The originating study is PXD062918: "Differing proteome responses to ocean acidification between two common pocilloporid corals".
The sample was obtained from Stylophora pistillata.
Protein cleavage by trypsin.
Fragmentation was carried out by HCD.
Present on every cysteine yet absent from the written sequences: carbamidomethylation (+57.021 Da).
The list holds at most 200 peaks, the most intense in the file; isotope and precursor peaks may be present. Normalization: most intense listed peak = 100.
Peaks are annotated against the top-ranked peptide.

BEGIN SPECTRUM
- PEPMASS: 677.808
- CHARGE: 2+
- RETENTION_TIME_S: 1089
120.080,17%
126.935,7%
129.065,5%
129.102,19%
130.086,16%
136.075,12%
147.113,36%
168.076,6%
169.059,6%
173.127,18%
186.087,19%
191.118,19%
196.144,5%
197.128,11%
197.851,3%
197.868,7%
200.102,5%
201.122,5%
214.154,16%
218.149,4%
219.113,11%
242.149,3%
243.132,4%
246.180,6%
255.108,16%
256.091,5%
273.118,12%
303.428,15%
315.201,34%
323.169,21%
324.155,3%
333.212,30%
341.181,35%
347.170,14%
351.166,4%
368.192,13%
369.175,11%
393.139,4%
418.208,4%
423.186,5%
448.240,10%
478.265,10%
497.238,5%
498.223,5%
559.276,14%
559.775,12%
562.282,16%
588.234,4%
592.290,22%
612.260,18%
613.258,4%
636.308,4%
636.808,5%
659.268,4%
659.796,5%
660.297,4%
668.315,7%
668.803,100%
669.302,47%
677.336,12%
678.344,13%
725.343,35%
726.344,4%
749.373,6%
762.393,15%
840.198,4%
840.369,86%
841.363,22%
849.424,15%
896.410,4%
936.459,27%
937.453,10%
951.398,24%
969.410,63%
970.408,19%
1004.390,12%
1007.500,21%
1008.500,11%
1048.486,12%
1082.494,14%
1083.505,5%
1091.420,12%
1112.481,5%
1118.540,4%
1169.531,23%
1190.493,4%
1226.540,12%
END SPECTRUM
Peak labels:
- y1-H2O, 129.102
- y1-NH3, 130.086
- imm. Y, 136.075
- y1, 147.113
- b2-H2O, 168.076
- b2-NH3, 169.059
- internal SL-CO, 173.127
- b2, 186.087
- internal SL, 201.122
- internal LE, 243.132
- y2, 246.180
- b3-H2O, 255.108
- b3-NH3, 256.091
- b3, 273.118
- y3-H2O, 315.201
- y3, 333.212
- b4-H2O, 368.192
- b4-NH3, 369.175
- internal DYN, 393.139
- y4, 448.240
- b5-H2O, 497.238
- y5, 562.282
- b6-H2O, 612.260
- b6-H2O M+1, 613.258
- precursor-H2O++, 668.803
- precursor-H2O++ M+1, 669.302
- y6, 725.343
- y6 M+1, 726.344
- y7, 840.369
- y8-H2O, 951.398
- y8, 969.410
- y8 M+1, 970.408
- b9-H2O, 1004.390
- y9, 1082.494
- y9 M+1, 1083.505
- b10-H2O, 1091.420
- y10, 1169.531
- b11-H2O, 1190.493
- y11, 1226.540
Putative peptide: QGSLEDYNDSVK (confidence 0.99)
Modified residues: none
Formula: C56H87N15O24
Theoretical neutral mass: 1353.6048 Da
Matched intensity: 62%
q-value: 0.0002
Taxon: Stylophora pistillata
Precursor neutral mass: 1353.601 Da
Order taken from the database: none